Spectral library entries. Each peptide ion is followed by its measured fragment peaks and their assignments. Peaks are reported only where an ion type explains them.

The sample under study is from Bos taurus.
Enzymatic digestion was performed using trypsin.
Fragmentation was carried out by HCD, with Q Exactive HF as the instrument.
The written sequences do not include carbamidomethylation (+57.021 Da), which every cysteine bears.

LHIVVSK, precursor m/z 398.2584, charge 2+
110.071:61 <immonium H> / 129.102:47 <y1-H2O> / 130.086:24 <y1-NH3> / 147.113:51 <y1> / 185.164:8 <int IV-CO> / 213.159:19 <int IV> /
216.134:13 <y2-H2O> / 223.155:48 <a2> / 234.148:42 <y2> / 251.150:100 <b2> / 333.213:24 <y3> / 341.716:54 <y6^2> /
350.218:10 <int HIV> / 364.233:24 <b3> / 432.282:16 <y4> / 449.286:8 <int HIVV> / 463.300:12 <b4> / 545.364:30 <y5> /
682.433:6 <y6>
ID confidence: confident, 99%

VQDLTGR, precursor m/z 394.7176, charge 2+
175.119:73 <y1> / 200.139:38 <a2> / 211.107:45 <b2-NH3> / 228.134:34 <b2> / 333.189:21 <y3> / 336.174:20 <y6-H2O^2> /
446.265:86 <y4> / 557.292:45 <b5> / 561.296:100 <y5> / 672.323:66 <y6-NH3> / 689.356:42 <y6>
ID confidence: confident, 99%

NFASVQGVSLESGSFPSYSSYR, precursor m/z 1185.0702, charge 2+
175.119:16 <y1> / 234.124:29 <a2> / 262.119:52 <b2> / 285.154:8 <int VQG> / 316.126:6 <b3-NH3> / 333.156:33 <b3> /
338.180:5 <y2> / 372.185:7 <int SVQG> / 402.176:38 <b4-H2O> / 420.187:17 <b4> / 425.214:8 <y3> / 501.244:23 <b5-H2O> /
512.249:17 <y4> / 519.256:7 <b5> / 687.314:9 <b7-NH3> / 704.338:8 <b7> / 762.342:5 <y6> / 803.414:6 <b8> /
859.394:74 <y7> / 1006.460:23 <y8> / 1093.487:12 <y9> / 1150.516:28 <y10> / 1176.038:5 <prec-H2O^2> / 1176.556:7 <prec-NH3^2> /
1237.547:48 <y11> / 1349.578:5 <y12-NH3> / 1366.592:45 <y12> / 1479.669:27 <y13> / 1548.703:9 <y14-H2O> / 1566.703:100 <y14> /
1665.761:14 <y15> / 1704.766:6 <y16-H2O> / 1722.805:62 <y16> / 1833.833:13 <y17-NH3> / 1850.862:35 <y17> / 1949.928:5 <y18> /
1950.927:8 <y18 isotope>
ID confidence: fairly confident, 90%